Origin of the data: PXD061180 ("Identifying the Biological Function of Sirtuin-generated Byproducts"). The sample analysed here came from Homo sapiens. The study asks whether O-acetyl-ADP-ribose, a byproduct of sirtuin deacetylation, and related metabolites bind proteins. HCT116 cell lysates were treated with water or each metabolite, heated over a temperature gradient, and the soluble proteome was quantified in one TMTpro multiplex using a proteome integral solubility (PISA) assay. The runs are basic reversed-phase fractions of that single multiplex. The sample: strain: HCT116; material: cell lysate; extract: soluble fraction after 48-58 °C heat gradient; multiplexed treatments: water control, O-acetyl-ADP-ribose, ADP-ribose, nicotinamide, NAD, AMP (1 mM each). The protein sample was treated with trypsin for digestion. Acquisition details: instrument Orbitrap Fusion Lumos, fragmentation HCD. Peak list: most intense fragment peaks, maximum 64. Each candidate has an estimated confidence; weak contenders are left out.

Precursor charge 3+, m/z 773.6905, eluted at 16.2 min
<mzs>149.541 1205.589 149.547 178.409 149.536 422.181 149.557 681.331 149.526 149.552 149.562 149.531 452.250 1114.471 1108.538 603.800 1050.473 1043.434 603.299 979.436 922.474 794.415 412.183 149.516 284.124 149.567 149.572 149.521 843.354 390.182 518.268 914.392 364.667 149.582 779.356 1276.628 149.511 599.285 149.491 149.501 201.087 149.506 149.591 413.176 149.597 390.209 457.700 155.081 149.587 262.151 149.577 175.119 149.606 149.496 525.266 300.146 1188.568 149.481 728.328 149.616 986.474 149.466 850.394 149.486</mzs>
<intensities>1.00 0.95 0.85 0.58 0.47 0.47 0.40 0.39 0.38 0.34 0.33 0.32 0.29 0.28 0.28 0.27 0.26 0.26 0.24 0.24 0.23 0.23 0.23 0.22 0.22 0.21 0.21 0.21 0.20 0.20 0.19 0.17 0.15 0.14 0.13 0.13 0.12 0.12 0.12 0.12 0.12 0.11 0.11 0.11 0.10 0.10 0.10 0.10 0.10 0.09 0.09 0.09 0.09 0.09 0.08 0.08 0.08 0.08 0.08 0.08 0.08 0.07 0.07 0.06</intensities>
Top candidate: [+304.2071]-M[+15.9949]M[+15.9949]EDAEAPGEQLYQQSR (0.99)
Explained intensity: 41% | Bond coverage: 15 of 16 | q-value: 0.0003 | Protein: UPF0449 protein C19orf25 (C19orf25, Q9UFG5) | Location: 51-67 | Precursor neutral mass: 2318.050 Da
Annotation:
175.119 → y(1)
262.151 → y(2)
390.209 → y(3)
518.268 → y(4)
681.331 → y(5)
794.415 → y(6)
922.474 → y(7)
1108.538 → y(9)
1205.589 → y(10)
603.299 → y(10)²⁺
1276.628 → y(11)
452.250 → b(1)
599.285 → b(2)
728.328 → b(3)
843.354 → b(4)
914.392 → b(5)
1043.434 → b(6)
1114.471 → b(7)
1188.568 → y(10)-NH3
779.356 → b(4)-CH4SO
850.394 → b(5)-CH4SO
979.436 → b(6)-CH4SO
1050.473 → b(7)-CH4SO
284.124 → PGE internal
412.183 → PGEQ internal
525.266 → PGEQL internal
603.800 → y(10)²⁺+i